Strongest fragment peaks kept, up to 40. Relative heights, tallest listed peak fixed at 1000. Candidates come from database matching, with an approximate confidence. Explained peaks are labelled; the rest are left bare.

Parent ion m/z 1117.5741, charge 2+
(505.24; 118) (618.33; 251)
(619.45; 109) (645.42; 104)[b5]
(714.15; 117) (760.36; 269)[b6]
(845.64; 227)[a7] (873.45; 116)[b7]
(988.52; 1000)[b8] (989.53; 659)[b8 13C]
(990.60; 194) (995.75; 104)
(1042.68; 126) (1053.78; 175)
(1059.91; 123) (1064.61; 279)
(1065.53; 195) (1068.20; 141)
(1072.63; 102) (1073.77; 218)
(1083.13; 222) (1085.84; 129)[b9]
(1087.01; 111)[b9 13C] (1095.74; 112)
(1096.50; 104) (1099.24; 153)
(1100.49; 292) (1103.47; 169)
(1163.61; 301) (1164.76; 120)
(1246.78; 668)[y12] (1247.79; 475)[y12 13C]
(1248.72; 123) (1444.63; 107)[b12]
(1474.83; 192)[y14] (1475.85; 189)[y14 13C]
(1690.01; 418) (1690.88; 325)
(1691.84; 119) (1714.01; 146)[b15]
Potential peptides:
* (+26.02)-REYGIDLDPETEVAVLFGGK, 30%
Precursor neutral mass: 2233.134 Da

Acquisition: Sample: Bacillus subtilis subsp. subtilis str. 168. Conditions of this sample: strain: 168 trp+; material: cells (intracellular proteins); extract: Lys-C digest; method: LTQ Orbitrap Elite, CID. Fragmentation by CID. Fragments were measured at unit resolution, so match them within 0.5 m/z.